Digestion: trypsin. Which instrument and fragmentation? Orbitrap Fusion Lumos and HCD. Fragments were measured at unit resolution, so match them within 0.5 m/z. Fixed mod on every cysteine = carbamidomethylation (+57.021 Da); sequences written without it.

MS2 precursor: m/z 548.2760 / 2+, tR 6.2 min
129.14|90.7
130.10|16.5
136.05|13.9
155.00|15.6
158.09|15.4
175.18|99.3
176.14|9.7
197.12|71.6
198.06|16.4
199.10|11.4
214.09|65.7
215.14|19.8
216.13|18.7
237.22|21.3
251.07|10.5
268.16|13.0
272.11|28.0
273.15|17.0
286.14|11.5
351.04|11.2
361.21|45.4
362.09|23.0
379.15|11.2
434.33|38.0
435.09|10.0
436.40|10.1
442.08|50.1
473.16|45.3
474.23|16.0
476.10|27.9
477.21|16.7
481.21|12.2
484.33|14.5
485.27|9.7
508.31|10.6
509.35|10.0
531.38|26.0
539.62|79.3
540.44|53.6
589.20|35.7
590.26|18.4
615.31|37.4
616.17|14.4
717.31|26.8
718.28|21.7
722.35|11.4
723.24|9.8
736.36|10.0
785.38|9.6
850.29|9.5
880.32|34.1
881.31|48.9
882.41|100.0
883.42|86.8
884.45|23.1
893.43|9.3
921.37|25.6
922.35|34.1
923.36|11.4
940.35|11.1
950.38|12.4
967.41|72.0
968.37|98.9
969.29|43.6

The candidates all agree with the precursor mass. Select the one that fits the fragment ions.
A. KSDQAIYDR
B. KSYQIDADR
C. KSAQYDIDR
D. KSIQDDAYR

The answer is B. The matched b and y ions number 6 for A, 11 for B, 6 for C and 6 for D.

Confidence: near certain, 99%
Interpreted peaks: immonium Y 136.05, y1-NH3 158.09, y1 175.18, b2 216.13, y2-H2O 272.11, y3 361.21, b3 379.15, y4 476.10, y8(2+) 484.33, y5 589.20, y5+i 590.26, y6 717.31, y7 880.32, a8 893.43, b8 921.37, y8-NH3 950.38, y8 967.41